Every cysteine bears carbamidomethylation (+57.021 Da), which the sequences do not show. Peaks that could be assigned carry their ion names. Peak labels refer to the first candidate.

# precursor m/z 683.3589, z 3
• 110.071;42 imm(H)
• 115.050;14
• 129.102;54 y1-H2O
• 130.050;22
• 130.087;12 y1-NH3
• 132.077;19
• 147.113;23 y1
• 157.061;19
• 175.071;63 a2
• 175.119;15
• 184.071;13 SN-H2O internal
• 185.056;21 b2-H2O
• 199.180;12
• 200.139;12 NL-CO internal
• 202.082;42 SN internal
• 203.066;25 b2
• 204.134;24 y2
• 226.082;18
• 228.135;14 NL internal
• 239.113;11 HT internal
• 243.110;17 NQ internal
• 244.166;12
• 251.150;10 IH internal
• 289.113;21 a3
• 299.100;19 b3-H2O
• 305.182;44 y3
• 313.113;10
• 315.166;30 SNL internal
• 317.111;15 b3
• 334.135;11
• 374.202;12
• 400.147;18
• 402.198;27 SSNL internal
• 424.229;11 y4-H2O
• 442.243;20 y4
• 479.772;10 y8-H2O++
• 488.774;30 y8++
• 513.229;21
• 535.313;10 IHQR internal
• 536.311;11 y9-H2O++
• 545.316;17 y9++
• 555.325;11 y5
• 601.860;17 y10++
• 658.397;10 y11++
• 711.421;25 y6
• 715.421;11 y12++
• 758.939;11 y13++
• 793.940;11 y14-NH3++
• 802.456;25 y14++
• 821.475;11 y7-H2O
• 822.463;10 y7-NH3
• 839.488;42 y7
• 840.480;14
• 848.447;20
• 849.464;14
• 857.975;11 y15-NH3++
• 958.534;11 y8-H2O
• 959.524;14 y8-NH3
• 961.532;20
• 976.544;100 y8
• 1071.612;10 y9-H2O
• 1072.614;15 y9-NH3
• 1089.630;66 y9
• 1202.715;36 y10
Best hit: DSNQSSNLIIHQRIHTGK (prob. 99%)
Modifications: none
Chemical formula: C85H142N30O29
Theoretical neutral mass: 2047.0559 Da
Mass error: -0.5 ppm
Intensity explained: 80%
Backbone bonds with an ion: 16 of 17
Precursor neutral mass: 2047.055 Da
Order not fixed by the main ion series: D1-S2

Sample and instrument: Conditions of this sample: run type: standard. Dissociation method: HCD. Sample: chemically synthesised peptides.